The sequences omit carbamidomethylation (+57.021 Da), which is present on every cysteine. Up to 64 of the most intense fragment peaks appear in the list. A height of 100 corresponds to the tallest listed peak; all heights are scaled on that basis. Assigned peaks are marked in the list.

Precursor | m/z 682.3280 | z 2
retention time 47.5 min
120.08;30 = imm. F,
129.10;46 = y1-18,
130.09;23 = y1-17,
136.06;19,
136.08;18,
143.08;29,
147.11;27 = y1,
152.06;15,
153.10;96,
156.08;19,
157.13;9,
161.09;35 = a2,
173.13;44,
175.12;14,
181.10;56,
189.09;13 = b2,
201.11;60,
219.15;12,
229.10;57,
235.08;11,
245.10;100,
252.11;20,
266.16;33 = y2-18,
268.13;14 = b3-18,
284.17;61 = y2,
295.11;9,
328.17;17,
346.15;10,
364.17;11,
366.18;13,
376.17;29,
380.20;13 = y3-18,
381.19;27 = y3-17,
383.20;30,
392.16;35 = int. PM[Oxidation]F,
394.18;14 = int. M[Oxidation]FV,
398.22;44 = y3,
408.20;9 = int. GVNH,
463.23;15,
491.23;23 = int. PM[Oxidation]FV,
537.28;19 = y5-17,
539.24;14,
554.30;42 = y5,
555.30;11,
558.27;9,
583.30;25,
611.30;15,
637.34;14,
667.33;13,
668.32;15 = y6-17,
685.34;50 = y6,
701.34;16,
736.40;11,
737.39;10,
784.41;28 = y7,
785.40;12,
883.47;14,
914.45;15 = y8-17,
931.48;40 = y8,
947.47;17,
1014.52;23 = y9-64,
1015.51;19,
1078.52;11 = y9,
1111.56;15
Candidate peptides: {"STPM[Oxidation]FVMGVNHK": "99%"}
PTMs: oxidation on M4
Elemental formula: C59H94N16O17S2
Calculated mass: 1362.6424 Da
Precursor mass error: -0.7 ppm
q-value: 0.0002
Peptide ends: one end was not made by the enzyme
Order not fixed by the main ion series: S1-T2, G8-V9

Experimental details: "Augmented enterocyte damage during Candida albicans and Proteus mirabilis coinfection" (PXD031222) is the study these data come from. Organisms in this study: Candida albicans and Proteus mirabilis HI4320. Conditions of this sample: strain: HI4320; medium: KBM cell culture medium; treatment: none (unconditioned medium); time: 5 h. Enzymatic digestion was performed using trypsin. Data acquired on Q Exactive HF.